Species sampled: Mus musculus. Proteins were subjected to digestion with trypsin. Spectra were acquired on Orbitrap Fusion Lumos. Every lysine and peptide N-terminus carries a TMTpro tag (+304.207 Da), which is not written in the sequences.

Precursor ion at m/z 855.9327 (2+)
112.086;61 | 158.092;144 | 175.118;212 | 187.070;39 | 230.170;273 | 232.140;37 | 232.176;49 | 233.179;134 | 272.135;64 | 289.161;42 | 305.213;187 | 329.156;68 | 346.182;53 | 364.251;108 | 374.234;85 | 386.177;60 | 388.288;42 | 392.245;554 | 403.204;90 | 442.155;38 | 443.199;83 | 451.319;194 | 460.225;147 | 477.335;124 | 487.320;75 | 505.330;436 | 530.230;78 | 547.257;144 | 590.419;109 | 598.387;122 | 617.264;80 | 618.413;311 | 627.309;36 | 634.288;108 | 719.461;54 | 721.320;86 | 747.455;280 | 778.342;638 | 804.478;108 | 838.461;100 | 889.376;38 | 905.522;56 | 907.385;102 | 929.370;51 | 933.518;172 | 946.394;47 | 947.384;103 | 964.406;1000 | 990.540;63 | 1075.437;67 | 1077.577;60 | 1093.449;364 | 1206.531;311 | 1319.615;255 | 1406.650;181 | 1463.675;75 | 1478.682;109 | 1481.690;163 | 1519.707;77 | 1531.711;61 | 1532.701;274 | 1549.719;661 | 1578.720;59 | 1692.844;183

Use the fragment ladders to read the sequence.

Converting the precursor at m/z 855.9327 (2+) to neutral mass gives 1709.851 Da.

With water plus a proton (19.018) as the starting point, the y ladder from the C-terminus reads:
y1 175.118: +156.100 = R
y2 232.140: +57.022 = G
y3 289.161: +57.021 = G
y4 346.182: +57.021 = G
y5 403.204: +57.022 = G
y6 460.225: +57.021 = G
y7 547.257: +87.032 = S
y8 634.288: +87.031 = S
y9 721.320: +87.032 = S
y10 778.342: +57.022 = G
y11 907.385: +129.043 = E
y12 964.406: +57.021 = G
y13 1093.449: +129.043 = E
y14 1206.531: +113.082 = L/I
y15 1319.615: +113.084 = L/I
End of the y ladder to MH+: 391.24 = S with the terminal +304.21

b series, read from the N-terminus, beginning at a proton (1.007):
b1 392.245: +391.238 = S with the terminal +304.21
b2 505.330: +113.085 = L/I
b3 618.413: +113.083 = L/I
b4 747.455: +129.042 = E
b5 804.478: +57.023 = G
b6 933.518: +129.040 = E
b7 990.540: +57.022 = G
b8 1077.577: +87.037 = S

The peptide matched here is SLLEGEGSSSGGGGGR; its mass is calculated as 1709.850 Da. Note that the steps do not separate L from I.

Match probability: 99%
Assignments:
m/z 175.118: y1
m/z 232.140: y2
m/z 289.161: y3
m/z 346.182: y4
m/z 403.204: y5
m/z 460.225: y6
m/z 547.257: y7
m/z 634.288: y8
m/z 721.320: y9
m/z 778.342: y10
m/z 907.385: y11
m/z 964.406: y12
m/z 1093.449: y13
m/z 1206.531: y14
m/z 1319.615: y15
m/z 392.245: b1
m/z 505.330: b2
m/z 618.413: b3
m/z 747.455: b4
m/z 804.478: b5
m/z 933.518: b6
m/z 990.540: b7
m/z 1077.577: b8
m/z 158.092: y1-NH3
m/z 272.135: y3-NH3
m/z 329.156: y4-NH3
m/z 386.177: y5-NH3
m/z 443.199: y6-NH3
m/z 530.230: y7-NH3
m/z 617.264: y8-NH3
m/z 889.376: y11-H2O
m/z 946.394: y12-H2O
m/z 947.384: y12-NH3
m/z 1075.437: y13-H2O
m/z 487.320: b2-H2O
m/z 364.251: a1
m/z 477.335: a2
m/z 590.419: a3
m/z 719.461: a4
m/z 905.522: a6
m/z 187.070: EG internal
m/z 112.086: imm(R-NH3)
m/z 305.213: cleaved tag